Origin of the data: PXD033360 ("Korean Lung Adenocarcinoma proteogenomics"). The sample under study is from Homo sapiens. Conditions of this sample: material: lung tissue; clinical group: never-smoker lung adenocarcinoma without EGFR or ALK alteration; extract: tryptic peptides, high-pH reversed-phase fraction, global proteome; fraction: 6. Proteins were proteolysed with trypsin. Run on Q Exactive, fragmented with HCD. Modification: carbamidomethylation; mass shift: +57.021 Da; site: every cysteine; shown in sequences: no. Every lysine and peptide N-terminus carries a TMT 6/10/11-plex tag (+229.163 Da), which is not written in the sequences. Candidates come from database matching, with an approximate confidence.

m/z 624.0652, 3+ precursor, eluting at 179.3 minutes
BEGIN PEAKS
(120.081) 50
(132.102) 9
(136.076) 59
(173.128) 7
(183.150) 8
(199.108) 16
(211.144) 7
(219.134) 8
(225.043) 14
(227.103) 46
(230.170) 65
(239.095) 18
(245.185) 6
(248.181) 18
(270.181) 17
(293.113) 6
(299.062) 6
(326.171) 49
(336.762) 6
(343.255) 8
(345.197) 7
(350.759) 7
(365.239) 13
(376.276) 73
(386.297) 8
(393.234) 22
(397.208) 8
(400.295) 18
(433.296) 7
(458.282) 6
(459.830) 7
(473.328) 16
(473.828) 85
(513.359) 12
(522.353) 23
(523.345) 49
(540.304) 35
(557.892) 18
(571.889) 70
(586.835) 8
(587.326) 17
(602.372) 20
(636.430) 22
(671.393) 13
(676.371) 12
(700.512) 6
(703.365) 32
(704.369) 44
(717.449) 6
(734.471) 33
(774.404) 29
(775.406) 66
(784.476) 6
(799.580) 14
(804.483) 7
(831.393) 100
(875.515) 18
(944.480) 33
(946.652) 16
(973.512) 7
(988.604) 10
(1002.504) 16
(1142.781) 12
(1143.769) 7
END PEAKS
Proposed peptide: KLVFPVPLDALSL
Confidence: confident
PTMs: only the fixed ones
Molecular formula: C85[13C]8H154N16[15N]2O21
Monoisotopic mass: 1869.1745 Da
Error: -0.4 ppm
Explained intensity: 32%
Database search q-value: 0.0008
Residues whose order the peaks leave open: K1-L2, P7-D9, A10-L11
Peak labels: 120.081: immonium F | 132.102: y_1 | 219.134: y_2 | 230.170: cleaved tag | 326.171: internal PLD | 350.759: b_2(2+) | 397.208: internal PLDA | 400.295: b_3(2+) | 473.828: b_4(2+) | 522.353: b_5(2+) | 571.889: b_6(2+) | 700.512: b_2 | 734.471: b_9(2+) | 799.580: b_3 | 946.652: b_4